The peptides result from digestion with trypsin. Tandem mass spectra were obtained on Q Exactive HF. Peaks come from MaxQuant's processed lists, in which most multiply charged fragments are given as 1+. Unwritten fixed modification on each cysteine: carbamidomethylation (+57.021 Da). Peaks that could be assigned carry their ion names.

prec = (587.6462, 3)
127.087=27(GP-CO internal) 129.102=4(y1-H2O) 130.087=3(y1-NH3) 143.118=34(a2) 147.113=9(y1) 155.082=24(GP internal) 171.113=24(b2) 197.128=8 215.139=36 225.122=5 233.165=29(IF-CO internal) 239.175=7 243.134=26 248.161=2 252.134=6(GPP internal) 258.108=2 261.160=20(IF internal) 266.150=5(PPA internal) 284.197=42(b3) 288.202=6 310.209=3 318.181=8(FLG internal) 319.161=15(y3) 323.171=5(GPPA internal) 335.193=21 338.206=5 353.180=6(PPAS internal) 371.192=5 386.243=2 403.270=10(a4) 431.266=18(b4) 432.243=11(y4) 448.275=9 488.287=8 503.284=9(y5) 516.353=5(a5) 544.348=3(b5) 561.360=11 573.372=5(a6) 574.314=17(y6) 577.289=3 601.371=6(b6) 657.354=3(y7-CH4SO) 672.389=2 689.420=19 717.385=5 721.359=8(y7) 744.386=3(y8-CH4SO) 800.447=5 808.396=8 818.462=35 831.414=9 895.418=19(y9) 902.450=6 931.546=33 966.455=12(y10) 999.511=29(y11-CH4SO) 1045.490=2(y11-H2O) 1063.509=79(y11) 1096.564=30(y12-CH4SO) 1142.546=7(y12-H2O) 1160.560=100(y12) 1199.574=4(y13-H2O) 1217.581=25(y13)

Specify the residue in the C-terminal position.
Residue: lysine (K).

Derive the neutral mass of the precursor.
1759.917 Da, i.e. (m/z − 1.00728) × 3.

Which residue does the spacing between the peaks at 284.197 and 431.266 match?
They sit 147.069 apart, and that matches phenylalanine (F) (residue mass 147.068).

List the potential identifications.
GIIFLGPPASSM[+15.9949]AALGDK (99%)

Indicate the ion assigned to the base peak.
mz=1160.560; ion=y12; description=the last 12 residues (PPASSMAALGDK), charge 1+